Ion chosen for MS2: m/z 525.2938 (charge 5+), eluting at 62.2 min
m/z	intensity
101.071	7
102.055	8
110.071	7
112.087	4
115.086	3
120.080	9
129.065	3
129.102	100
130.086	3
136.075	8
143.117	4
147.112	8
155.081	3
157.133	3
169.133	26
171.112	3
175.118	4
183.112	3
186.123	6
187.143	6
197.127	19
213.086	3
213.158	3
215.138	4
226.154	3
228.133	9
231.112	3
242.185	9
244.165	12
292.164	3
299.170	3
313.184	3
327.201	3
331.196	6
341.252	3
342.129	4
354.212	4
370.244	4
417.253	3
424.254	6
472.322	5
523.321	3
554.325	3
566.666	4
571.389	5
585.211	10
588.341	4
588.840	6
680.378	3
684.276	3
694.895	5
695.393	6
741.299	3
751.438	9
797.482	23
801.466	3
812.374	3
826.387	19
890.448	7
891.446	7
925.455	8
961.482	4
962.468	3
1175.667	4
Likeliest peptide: LKPDEGGEVPVLNVSYKPQKISPK, 0.90
Modifications: none | Formula: C119H196N30O36 | Theoretical neutral mass: 2621.4429 Da | Explained intensity: 60% | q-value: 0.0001 | Source protein: ATP-binding cassette sub-family E member 1 (ABCE1, P61221) | Organism: Homo sapiens | Precursor neutral mass: 2621.433 Da
Fragment assignments:
mz,ion
129.102,y1-H2O
797.482,y7
826.387,b8
244.165,y2
585.211,internal PDEGGE
242.185,b2
751.438,y13^2+
136.075,Imm-Y
925.455,b9
102.055,Imm-E
147.112,y1
101.071,Imm-Q
424.254,internal PVLN
695.393,y12^2+ 13C
331.196,y3
694.895,y12^2+
342.129,internal PDE
354.212,internal KPQ
566.666,y15^3+
1175.667,y10
588.341,y10^2+
370.244,internal QKI
554.325,internal PQKIS
327.201,internal VLN
523.321,internal PVLNV
313.184,y3-H2O
226.154,y2-H2O
130.086,y1-NH3

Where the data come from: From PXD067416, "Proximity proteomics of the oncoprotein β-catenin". The sample was prepared from Homo sapiens. Conditions of this sample: strain: HEK293T; material: cells, streptavidin pull-down of biotinylated proteins; treatment: biotin; dose: 500 µM biotin; time: 3 h biotin labelling; medium: DMEM with 10% fetal bovine serum. The sample was digested using trypsin. Which instrument and fragmentation? LTQ Orbitrap Velos and HCD.